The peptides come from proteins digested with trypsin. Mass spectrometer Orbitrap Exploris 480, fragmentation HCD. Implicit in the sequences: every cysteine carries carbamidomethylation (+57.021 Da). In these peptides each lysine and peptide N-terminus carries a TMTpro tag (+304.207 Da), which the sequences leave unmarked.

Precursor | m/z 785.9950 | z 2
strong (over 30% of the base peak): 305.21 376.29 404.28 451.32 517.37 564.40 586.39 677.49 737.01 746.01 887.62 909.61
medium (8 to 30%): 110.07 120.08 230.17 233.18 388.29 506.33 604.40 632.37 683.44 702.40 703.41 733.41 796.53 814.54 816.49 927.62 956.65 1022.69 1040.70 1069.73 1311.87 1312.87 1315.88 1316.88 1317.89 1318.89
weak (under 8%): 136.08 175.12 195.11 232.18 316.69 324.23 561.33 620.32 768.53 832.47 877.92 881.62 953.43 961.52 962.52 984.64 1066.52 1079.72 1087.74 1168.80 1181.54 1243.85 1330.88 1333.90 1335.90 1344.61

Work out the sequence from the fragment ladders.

The precursor is at m/z 785.9950, its charge is 2+, and its neutral mass is 1569.975 Da.

Reading from the C-terminal end, the y series starts at water plus a proton (19.018):
y1 451.32: +432.30 = K(+304.21)
y2 564.40: +113.08 = L/I
y3 677.49: +113.09 = L/I
y5 887.62: +210.13 = possibly L/I + P
Whole peptide (MH+) minus the last y ion: 683.36 = a gap (residues unknown)

b fragments, read from the N-terminus, starting with one proton (1.007):
b1 404.28: +403.27 = V with the terminal +304.21
b2 517.37: +113.09 = L/I

b 517.37 plus y 887.62 differs from the neutral mass plus two protons by 167.00 = S(+79.97)

Putting the steps together: VLS(ph)(210.13 Da)LLK. This is not a full sequence. Any L could be I.

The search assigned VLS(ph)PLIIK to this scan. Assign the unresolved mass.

210.13 = PL (calculated 210.137)
Total: 1569.976 Da calculated, 1569.975 Da from the precursor.

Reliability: 99%
Peak annotations: 451.32 -> y1; 564.40 -> y2; 677.49 -> y3; 887.62 -> y5; 404.28 -> b1; 517.37 -> b2; 956.65 -> y6-98; 1069.73 -> y7-98; 586.39 -> b3-98; 683.44 -> b4-98; 796.53 -> b5-98; 909.61 -> b6-98; 1022.69 -> b7-98; 376.29 -> a1; 737.01 -> p-98(2+); 324.23 -> int PLI; 305.21 -> tag ion